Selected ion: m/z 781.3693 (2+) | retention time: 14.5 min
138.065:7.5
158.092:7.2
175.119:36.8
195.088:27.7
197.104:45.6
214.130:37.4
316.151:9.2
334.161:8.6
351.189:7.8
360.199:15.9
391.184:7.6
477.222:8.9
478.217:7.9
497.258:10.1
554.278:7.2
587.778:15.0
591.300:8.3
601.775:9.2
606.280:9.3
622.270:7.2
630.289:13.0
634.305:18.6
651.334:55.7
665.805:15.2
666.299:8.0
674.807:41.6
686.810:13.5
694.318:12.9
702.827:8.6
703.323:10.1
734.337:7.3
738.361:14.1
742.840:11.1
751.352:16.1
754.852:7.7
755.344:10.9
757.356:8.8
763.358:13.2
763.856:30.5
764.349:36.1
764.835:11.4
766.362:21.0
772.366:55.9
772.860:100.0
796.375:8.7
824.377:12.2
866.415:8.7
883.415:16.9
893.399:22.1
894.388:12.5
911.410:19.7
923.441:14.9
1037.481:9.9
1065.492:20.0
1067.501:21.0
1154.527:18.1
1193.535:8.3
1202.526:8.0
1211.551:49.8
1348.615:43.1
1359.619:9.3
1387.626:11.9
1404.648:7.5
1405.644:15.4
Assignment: GRHGSGSGQSPGHGQR - near certain
Modifications: none
Theoretical neutral mass: 1560.7254 Da
Error: -0.9 ppm
Share of listed intensity explained: 75%
Bonds covered: 13 of 15
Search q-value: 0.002
Source protein: Hornerin (HRNR, Q86YZ3)
Taxon: Homo sapiens
Precursor neutral mass: 1560.724 Da
Ions assigned: precursor-NH3++ (772.860), precursor-H2O++ (772.366), y6 (651.334), y13 (1211.551), b2-NH3 (197.104), y14 (1348.615), y14++ (674.807), b2 (214.130), y1 (175.119), HG internal (195.088), b10-H2O (893.399), y11 (1067.501), b12 (1065.492), b10 (911.410), y6-NH3 (634.305), y12 (1154.527), a10 (883.415), y3 (360.199), y14-H2O++ (665.805), y9 (923.441), y7 (738.361), b14++ (630.289), b15++ (694.318), b10-NH3 (894.388), b9 (824.377), b15 (1387.626), y4 (497.258), a15 (1359.619), y13++ (606.280), b13++ (601.775), PGHGQ internal (477.222), y8 (866.415), b3-NH3 (334.161), y13-H2O (1193.535), y14-NH3++ (666.299), b5-NH3 (478.217), b3 (351.189), b4-NH3 (391.184), y5 (554.278), y1-NH3 (158.092), b7-NH3 (622.270)

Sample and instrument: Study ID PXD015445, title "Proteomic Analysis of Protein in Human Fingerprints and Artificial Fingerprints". Species: Homo sapiens. Protein cleavage by trypsin. The instrument was Q Exactive, and the fragmentation method was HCD.